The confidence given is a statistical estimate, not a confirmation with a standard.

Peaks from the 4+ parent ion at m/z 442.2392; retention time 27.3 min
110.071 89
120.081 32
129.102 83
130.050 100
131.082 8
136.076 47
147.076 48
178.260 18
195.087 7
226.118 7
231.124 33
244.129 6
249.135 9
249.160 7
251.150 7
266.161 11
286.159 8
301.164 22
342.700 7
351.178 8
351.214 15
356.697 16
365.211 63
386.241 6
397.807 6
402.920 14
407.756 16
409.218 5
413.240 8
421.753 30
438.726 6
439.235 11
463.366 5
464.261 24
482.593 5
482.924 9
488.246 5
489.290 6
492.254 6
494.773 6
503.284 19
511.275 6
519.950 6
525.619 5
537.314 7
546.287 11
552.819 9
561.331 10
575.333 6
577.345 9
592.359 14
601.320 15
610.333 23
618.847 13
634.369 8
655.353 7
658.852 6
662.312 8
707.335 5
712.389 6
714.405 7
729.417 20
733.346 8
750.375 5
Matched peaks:
147.08  y1
662.31  y6
266.16  b2
592.36  b6
729.42  b7
365.21  b7^2+
421.75  b8^2+
503.28  b9^2+
552.82  b10^2+
610.33  b11^2+
130.05  y1-NH3
249.14  b2-NH3
575.33  b6-NH3
712.39  b7-NH3
356.70  b7-NH3^2+
413.24  b8-NH3^2+
494.77  b9-NH3^2+
195.09  int(HG)
244.13  int(DK)
251.15  int(IH)
351.18  int(HGGV)
110.07  imm. H
136.08  imm. Y
Matches:
- KHGGVIHIYVDKNSAQ: 0.99
Modified residues: none | Calculated mass: 1764.9271 Da | Bond coverage: 8 of 15 | Neutral mass: 1764.928 Da | Residues the ladder does not order: K1-H2, G3-I6, K12-A15

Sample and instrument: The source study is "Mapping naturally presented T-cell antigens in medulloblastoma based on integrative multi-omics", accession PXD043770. The analysed material came from Homo sapiens. The peptides were measured without protease digestion. Data were collected with HCD fragmentation on Orbitrap Fusion Lumos.